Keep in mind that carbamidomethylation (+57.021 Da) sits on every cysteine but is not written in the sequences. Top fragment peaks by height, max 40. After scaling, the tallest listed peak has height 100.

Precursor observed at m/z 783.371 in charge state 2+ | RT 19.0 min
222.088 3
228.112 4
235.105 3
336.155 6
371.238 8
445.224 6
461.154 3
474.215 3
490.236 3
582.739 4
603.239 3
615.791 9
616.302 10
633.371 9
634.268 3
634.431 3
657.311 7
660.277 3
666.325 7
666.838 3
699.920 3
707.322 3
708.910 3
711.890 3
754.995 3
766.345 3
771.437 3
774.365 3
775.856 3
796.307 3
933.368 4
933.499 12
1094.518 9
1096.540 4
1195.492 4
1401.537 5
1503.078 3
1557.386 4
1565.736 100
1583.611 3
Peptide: YATHCYHYVPVR
Certainty: secure, 99%
Competing matches: none
Modifications: only the fixed ones
Formula: C72H100N20O18S
Intensity explained: 62%
Protein match: Galactose-specific lectin nattectin (LOC106578223, A0ABM3EFC3)
Observed mass: 1564.727 Da
Peak identities: 235.105 (b2), 336.155 (b3), 371.238 (y3), 615.791 (y9++), 633.371 (y5), 657.311 (y10-H2O++), 666.325 (y10++), 774.365 (prec-H2O++), 796.307 (b6), 933.368 (b7), 933.499 (y7), 1195.492 (b9), 1565.736 (prec)

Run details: Peptides were generated by digestion with trypsin. Instrument | timsTOF Pro.